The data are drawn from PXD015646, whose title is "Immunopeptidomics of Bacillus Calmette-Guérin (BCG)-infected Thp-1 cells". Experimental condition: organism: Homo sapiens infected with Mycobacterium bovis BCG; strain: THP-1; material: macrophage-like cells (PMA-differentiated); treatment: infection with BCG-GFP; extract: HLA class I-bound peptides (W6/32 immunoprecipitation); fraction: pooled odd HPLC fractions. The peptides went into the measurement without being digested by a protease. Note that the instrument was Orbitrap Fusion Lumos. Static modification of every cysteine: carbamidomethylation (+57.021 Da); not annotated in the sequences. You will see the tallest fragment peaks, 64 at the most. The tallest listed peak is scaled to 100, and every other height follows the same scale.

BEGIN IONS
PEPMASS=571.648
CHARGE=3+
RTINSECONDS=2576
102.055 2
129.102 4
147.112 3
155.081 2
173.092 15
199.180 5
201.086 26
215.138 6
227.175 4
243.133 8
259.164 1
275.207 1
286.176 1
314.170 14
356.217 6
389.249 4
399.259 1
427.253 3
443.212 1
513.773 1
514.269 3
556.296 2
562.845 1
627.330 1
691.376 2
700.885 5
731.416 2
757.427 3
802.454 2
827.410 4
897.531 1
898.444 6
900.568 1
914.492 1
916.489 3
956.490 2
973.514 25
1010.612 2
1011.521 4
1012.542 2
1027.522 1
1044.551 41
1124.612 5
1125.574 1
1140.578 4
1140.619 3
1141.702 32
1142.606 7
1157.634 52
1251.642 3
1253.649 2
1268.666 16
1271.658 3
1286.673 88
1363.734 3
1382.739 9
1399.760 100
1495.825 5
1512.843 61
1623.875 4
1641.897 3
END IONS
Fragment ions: 147.112 is y1 +K; 275.207 is y2 +K; 389.249 is y3 +N; 731.416 is y6 +ARD; 802.454 is y7 +A; 916.489 is y8 +N; 973.514 is y9 +G; 1044.551 is y10 +A; 1157.634 is y11 +L; 1286.673 is y12 +E; 1399.760 is y13 +L; 1512.843 is y14 +I; 1641.897 is y15 +E; 201.086 is b2 +AE; 314.170 is b3 +I; 427.253 is b4 +L; 556.296 is b5 +E; 129.102 is y1-H2O; 956.490 is y9-NH3; 1027.522 is y10-NH3; 513.773 is y10-H2O++; 514.269 is y10-NH3++; 1268.666 is y12-H2O; 1382.739 is y13-NH3; 691.376 is y13-H2O++; 1495.825 is y14-NH3; 1623.875 is y15-H2O; 173.092 is a2; 286.176 is a3; 399.259 is a4; 199.180 is int. IL-CO; 215.138 is int. EI-CO; 227.175 is int. IL; 243.133 is int. EI; 356.217 is int. EIL; 102.055 is imm E
Assignment: AEILELAGNAARDNKK
Confidence: 99%
PTMs: none | Intensity explained: 84% | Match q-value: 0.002 | Measured neutral mass: 1711.922 Da